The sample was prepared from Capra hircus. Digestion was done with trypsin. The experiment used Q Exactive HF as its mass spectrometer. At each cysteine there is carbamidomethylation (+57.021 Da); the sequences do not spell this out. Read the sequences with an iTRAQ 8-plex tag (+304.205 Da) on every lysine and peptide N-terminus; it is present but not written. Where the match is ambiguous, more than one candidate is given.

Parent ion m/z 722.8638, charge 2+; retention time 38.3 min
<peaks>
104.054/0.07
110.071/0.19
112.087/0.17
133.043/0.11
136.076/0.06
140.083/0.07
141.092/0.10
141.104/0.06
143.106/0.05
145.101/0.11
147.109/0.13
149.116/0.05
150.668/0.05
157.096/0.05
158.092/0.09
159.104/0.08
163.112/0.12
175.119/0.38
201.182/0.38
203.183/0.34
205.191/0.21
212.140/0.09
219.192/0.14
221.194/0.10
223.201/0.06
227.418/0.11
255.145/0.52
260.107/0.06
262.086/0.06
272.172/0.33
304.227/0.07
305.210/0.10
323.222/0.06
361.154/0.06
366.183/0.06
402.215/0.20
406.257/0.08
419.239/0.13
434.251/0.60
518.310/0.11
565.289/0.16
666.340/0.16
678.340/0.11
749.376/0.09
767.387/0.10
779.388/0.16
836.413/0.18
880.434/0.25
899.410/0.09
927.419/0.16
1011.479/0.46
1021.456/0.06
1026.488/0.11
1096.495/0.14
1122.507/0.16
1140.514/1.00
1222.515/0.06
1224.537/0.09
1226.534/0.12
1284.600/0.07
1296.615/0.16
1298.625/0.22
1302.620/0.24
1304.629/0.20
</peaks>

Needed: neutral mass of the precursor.
Applying (m/z − 1.00728) × 2 yields 1443.713 Da.

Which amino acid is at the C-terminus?
It is arginine (R).

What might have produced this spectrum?
#1 EMTTCVFPR | 99%

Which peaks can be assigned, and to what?
104.054 imm M, 112.087 imm R-17, 133.043 imm C(cam), 158.092 y1-17, 175.119 y1, 255.145 y2-17, 260.107 int(CV), 262.086 int(TC), 272.172 y2, 305.210 whole tag, 361.154 int(TCV), 402.215 y3-17, 406.257 a1, 419.239 y3, 434.251 b1, 518.310 y4, 565.289 b2, 666.340 b3, 678.340 y5, 749.376 b4-18, 767.387 b4, 779.388 y6, 880.434 y7, 927.419 b5, 1011.479 y8, 1026.488 b6

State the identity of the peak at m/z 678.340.
Ion y5 is the peak at m/z 678.340: the last 5 residues (CVFPR), charge 1+.

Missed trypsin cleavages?
Count: 0.

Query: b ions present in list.
b1, b2, b3, b4, b5 and b6.